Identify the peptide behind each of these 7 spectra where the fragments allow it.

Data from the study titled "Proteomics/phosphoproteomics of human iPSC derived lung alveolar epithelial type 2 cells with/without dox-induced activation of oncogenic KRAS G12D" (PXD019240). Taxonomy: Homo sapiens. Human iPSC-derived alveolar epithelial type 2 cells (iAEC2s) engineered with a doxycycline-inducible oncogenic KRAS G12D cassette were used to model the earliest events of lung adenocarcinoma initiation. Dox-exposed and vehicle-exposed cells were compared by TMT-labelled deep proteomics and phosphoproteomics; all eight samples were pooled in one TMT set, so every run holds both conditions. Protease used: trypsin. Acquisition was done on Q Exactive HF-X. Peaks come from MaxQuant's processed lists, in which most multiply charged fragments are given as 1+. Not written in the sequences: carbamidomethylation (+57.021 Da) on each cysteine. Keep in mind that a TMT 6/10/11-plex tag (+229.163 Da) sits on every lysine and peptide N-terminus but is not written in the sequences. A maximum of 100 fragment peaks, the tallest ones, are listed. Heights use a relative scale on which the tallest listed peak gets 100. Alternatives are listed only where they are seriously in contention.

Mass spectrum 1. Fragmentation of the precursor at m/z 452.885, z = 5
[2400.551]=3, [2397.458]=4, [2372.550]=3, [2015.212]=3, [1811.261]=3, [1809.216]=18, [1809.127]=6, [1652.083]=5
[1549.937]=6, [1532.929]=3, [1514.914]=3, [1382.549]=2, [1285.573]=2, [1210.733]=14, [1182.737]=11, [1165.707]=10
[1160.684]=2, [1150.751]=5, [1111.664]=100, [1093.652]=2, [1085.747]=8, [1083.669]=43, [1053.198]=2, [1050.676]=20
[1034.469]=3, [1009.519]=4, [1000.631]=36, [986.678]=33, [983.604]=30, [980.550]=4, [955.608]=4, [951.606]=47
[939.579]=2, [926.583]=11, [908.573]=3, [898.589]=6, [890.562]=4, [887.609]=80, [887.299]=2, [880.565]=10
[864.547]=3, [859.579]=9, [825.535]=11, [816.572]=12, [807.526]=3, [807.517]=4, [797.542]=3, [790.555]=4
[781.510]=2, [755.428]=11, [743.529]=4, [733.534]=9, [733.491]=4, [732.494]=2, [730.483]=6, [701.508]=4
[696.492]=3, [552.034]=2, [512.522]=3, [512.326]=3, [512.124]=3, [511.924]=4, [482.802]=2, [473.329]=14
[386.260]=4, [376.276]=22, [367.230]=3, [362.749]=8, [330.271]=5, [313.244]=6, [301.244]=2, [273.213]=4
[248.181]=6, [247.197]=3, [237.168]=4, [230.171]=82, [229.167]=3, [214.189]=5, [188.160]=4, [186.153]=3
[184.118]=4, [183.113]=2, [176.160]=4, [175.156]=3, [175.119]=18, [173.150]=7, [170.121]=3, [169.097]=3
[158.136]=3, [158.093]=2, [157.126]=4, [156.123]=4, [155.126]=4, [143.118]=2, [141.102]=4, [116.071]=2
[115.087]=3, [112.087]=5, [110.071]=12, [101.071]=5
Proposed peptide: HKTTGQVVAM(ox)KK
Confidence: 99%
Peaks accounted for: [(101.071, "immonium Q"), (110.071, "immonium H"), (184.118, "b1 2+"), (230.171, "whole tag"), (362.749, "b2 2+"), (367.230, "b1"), (376.276, "y1"), (696.492, "a2"), (733.534, "y2"), (755.428, "b10-H2O 2+"), (797.542, "a3"), (807.526, "b3-H2O"), (816.572, "y3-CH4SO"), (825.535, "b3"), (880.565, "y3"), (887.609, "y4-CH4SO"), (898.589, "a4"), (908.573, "b4-H2O"), (926.583, "b4"), (951.606, "y4"), (955.608, "a5"), (983.604, "b5"), (986.678, "y5-CH4SO"), (1050.676, "y5"), (1083.669, "a6"), (1085.747, "y6-CH4SO"), (1093.652, "b6-H2O"), (1111.664, "b6"), (1182.737, "a7"), (1210.733, "b7")]

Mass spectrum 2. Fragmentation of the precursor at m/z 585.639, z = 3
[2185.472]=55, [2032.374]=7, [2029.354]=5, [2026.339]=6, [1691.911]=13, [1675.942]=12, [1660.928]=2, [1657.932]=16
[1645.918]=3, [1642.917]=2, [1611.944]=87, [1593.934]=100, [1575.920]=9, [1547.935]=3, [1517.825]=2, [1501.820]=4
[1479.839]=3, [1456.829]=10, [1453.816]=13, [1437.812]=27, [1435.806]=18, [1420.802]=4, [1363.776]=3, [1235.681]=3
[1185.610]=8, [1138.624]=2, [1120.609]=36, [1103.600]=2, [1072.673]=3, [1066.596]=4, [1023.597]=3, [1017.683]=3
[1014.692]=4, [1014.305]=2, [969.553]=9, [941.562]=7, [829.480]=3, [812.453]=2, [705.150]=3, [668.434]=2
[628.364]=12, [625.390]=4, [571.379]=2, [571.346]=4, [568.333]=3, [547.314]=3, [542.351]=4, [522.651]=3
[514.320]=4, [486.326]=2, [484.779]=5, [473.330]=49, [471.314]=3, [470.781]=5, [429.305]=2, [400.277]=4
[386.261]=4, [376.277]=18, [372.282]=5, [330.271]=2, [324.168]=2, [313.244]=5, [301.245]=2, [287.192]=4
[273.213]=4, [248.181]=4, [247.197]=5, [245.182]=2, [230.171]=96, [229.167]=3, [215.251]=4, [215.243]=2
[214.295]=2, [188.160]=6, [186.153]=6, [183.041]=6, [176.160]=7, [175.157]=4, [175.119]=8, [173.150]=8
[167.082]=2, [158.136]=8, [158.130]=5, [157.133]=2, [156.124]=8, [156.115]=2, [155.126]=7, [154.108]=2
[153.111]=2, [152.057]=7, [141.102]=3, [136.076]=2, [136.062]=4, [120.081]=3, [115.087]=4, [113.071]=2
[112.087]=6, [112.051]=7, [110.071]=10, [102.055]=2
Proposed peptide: GINGGPSRM(ox)S(ph)PK
Confidence: 90%
Peaks accounted for: [(112.087, "immonium R-NH3"), (230.171, "whole tag"), (287.192, "b1"), (372.282, "a2"), (376.277, "y1"), (400.277, "b2"), (473.330, "y2"), (484.779, "b8 2+"), (486.326, "a3"), (514.320, "b3"), (542.351, "y3-H3PO4"), (571.346, "b4"), (628.364, "b5"), (812.453, "b7")]

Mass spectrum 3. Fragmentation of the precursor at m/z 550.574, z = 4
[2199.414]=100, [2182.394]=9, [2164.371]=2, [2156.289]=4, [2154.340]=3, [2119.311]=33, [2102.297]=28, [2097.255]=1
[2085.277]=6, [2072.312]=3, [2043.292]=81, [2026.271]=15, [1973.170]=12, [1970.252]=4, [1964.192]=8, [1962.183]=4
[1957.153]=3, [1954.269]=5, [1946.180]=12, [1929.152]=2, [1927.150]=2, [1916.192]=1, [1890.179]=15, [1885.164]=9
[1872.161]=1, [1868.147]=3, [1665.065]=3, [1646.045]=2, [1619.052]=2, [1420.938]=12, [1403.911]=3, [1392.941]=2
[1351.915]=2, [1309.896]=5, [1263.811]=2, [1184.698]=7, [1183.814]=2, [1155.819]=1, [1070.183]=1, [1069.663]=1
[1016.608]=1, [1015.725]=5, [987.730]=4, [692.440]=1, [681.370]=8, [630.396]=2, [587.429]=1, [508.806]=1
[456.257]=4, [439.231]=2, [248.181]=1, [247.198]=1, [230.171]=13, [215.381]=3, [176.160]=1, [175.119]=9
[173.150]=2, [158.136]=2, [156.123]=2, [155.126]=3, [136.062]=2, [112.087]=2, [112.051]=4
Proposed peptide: GKPKPRS(ph)PQPPSR
Confidence: 90%
Peaks accounted for: [(112.087, "immonium R-NH3"), (175.119, "y1"), (230.171, "whole tag"), (439.231, "y4-NH3"), (456.257, "y4"), (681.370, "y6"), (1351.915, "b6"), (1420.938, "b7-H3PO4"), (1646.045, "b9-H3PO4"), (1927.150, "b12-H3PO4")]

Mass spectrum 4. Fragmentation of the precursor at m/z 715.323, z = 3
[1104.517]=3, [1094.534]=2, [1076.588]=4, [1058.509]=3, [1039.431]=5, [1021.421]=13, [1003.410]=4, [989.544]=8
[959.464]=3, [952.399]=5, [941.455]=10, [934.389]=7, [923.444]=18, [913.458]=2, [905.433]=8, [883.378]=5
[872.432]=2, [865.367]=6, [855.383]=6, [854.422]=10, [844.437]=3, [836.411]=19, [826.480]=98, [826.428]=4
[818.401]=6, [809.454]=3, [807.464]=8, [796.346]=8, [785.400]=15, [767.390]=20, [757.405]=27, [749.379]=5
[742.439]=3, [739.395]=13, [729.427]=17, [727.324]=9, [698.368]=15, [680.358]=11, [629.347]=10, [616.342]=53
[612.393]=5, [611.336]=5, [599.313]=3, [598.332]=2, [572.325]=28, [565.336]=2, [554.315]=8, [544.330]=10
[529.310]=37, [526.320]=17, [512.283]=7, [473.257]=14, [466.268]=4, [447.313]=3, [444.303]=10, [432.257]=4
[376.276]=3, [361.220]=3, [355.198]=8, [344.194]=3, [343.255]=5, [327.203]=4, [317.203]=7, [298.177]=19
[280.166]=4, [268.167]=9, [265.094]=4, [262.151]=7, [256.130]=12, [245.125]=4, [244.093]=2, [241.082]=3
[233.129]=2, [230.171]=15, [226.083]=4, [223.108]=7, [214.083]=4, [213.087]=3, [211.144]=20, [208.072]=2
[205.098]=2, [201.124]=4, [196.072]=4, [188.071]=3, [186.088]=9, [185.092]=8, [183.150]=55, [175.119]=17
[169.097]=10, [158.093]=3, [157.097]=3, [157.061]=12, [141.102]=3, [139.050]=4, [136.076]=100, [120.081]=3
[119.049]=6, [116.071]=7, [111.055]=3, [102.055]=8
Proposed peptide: SSS(ph)VGS(ph)SSSYPISPAVSR
Confidence: 40%
Other contenders: SS(ph)SVGS(ph)SSSYPISPAVSR (confidence 30%); SSS(ph)VGSS(ph)SSYPISPAVSR (confidence 10%); SS(ph)SVGSS(ph)SSYPISPAVSR (confidence 5%)
Localization is not certain.
Peaks accounted for (top candidate): [(136.076, "immonium Y"), (141.102, "int(PA-CO)"), (157.097, "int(VG)"), (158.093, "y1-NH3"), (169.097, "int(PA)"), (175.119, "y1"), (183.150, "int(PI-CO)"), (185.092, "int(SP)"), (201.124, "int(IS)"), (211.144, "int(PI)"), (230.171, "whole tag"), (245.125, "y2-NH3"), (256.130, "int(SPA)"), (262.151, "y2"), (268.167, "int(PAV)"), (280.166, "int(PIS-H2O)"), (298.177, "int(PIS)"), (317.203, "b1"), (344.194, "y3-NH3"), (355.198, "int(SPAV)"), (361.220, "y3"), (432.257, "y4"), (466.268, "int(PISPA)"), (473.257, "b3-H3PO4"), (512.283, "y5-NH3"), (529.310, "y5"), (565.336, "int(PISPAV)"), (572.325, "b4-H3PO4"), (598.332, "y6-H2O"), (599.313, "y6-NH3"), (616.342, "y6"), (629.347, "b5-H3PO4"), (727.324, "b5"), (729.427, "y7"), (796.346, "b6-H3PO4"), (809.454, "y8-NH3"), (826.480, "y8"), (883.378, "b7-H3PO4"), (989.544, "y9")]

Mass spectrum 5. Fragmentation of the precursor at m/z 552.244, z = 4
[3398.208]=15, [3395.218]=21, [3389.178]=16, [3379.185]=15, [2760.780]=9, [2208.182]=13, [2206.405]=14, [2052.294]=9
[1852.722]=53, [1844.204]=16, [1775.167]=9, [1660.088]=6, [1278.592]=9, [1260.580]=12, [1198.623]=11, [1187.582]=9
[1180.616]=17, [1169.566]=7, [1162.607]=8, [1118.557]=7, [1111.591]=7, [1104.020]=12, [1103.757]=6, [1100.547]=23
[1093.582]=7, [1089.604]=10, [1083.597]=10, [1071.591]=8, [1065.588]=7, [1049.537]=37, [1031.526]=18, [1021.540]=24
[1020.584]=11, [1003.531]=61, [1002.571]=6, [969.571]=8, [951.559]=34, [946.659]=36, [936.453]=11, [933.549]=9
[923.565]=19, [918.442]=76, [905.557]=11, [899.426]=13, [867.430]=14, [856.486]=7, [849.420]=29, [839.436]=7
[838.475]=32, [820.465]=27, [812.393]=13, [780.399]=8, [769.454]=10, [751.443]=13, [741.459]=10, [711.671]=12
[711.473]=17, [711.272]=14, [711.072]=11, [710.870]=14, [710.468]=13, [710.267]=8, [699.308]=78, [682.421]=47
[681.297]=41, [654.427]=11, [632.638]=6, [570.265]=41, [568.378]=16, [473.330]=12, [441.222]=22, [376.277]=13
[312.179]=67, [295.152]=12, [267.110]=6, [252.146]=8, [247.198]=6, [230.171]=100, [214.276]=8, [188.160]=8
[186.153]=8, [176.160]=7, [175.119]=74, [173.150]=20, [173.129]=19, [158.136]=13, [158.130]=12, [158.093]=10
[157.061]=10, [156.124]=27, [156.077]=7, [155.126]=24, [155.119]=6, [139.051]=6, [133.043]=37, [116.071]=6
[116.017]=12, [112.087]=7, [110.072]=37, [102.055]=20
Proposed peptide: RLS(ph)NSS(ph)LCSIEEEHR
Confidence: 70%
Other contenders: RLS(ph)NSSLCS(ph)IEEEHR (confidence 25%)
Localization is not certain.
Peaks accounted for (top candidate): [(102.055, "immonium E"), (110.072, "immonium H"), (112.087, "immonium R-NH3"), (133.043, "immonium C(cam)"), (158.093, "y1-NH3"), (175.119, "y1"), (230.171, "whole tag"), (295.152, "y2-NH3"), (312.179, "y2"), (441.222, "y3"), (568.378, "b3-H3PO4"), (570.265, "y4"), (681.297, "y5-H2O"), (682.421, "b4-H3PO4"), (699.308, "y5"), (769.454, "b5-H3PO4"), (780.399, "b4"), (812.393, "y6"), (839.436, "a5"), (849.420, "b5-H2O"), (867.430, "b5"), (899.426, "y7"), (936.453, "b6-H3PO4"), (1049.537, "b7-H3PO4")]

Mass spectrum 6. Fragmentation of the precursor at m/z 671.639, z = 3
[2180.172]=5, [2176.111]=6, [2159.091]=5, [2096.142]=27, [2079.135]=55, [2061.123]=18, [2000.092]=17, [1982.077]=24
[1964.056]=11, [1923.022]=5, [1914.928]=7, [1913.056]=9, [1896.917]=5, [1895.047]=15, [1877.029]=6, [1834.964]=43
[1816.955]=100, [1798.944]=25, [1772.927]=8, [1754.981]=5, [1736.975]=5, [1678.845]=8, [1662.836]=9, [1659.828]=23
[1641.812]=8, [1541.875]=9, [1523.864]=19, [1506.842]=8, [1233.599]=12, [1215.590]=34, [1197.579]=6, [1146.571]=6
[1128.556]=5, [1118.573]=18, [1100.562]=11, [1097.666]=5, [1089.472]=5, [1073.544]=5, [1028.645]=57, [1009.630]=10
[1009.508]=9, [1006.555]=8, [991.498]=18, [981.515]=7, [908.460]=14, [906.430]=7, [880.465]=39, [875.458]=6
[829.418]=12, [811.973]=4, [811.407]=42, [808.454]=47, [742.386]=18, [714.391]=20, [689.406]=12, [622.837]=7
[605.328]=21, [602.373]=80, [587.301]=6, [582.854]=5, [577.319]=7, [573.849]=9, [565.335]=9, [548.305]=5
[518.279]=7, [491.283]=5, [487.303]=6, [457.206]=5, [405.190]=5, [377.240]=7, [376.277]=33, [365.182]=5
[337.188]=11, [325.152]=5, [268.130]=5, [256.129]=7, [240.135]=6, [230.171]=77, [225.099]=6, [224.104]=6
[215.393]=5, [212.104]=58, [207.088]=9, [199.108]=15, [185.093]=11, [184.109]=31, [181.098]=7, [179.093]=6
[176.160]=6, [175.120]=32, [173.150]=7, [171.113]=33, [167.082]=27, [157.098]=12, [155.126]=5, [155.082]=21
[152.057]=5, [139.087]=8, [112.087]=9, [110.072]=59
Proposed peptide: FNGGHS(ph)PTHS(ph)PEK
Confidence: 95%
Peaks accounted for: [(110.072, "immonium H"), (230.171, "whole tag"), (376.277, "y1"), (377.240, "b1"), (491.283, "b2"), (548.305, "b3"), (602.373, "y3"), (605.328, "b4"), (714.391, "a5"), (742.386, "b5"), (808.454, "y5-H3PO4"), (811.407, "b6-H3PO4"), (906.430, "y5"), (908.460, "b7-H3PO4"), (1006.555, "y7-H3PO4"), (1009.508, "b8-H3PO4"), (1089.472, "b8-H2O"), (1146.571, "b9-H3PO4")]

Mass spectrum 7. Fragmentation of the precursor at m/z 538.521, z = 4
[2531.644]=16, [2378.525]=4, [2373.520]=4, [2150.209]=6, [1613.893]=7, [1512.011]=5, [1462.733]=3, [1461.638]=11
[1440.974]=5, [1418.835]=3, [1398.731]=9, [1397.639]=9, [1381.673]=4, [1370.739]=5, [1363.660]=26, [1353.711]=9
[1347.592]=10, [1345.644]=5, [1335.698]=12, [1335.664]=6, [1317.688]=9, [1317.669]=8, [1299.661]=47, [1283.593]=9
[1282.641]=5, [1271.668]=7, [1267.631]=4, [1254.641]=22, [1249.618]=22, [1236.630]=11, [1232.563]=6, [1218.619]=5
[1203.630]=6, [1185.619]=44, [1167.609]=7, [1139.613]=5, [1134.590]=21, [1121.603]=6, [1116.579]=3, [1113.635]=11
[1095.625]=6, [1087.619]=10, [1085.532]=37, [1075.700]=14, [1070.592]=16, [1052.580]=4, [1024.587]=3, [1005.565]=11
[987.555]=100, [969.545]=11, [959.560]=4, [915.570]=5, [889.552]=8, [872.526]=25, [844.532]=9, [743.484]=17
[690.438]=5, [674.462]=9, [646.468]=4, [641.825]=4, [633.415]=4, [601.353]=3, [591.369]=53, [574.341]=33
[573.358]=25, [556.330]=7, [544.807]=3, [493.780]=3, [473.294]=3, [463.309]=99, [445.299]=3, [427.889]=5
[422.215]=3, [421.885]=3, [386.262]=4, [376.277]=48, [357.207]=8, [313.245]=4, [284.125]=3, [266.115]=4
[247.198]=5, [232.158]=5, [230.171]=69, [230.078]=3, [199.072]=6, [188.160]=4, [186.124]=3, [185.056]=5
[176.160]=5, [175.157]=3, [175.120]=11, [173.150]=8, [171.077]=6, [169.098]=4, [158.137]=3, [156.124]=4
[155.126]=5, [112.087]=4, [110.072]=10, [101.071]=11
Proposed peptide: SKS(ph)EDM(ox)DNVQSK
Confidence: 95%
Peaks accounted for: [(101.071, "immonium Q"), (230.078, "int(DN)"), (230.171, "whole tag"), (232.158, "y2 2+"), (376.277, "y1"), (445.299, "y2-H2O"), (463.309, "y2"), (573.358, "y3-H2O"), (574.341, "y3-NH3"), (591.369, "y3"), (646.468, "a2"), (674.462, "b2"), (690.438, "y4"), (743.484, "b3-H3PO4"), (872.526, "b4-H3PO4"), (987.555, "b5-H3PO4"), (1085.532, "b5"), (1134.590, "b6-H3PO4"), (1232.563, "b6"), (1249.618, "b7-H3PO4"), (1283.593, "b7-CH4SO"), (1347.592, "b7"), (1363.660, "b8-H3PO4"), (1397.639, "b8-CH4SO"), (1461.638, "b8"), (1462.733, "b9-H3PO4")]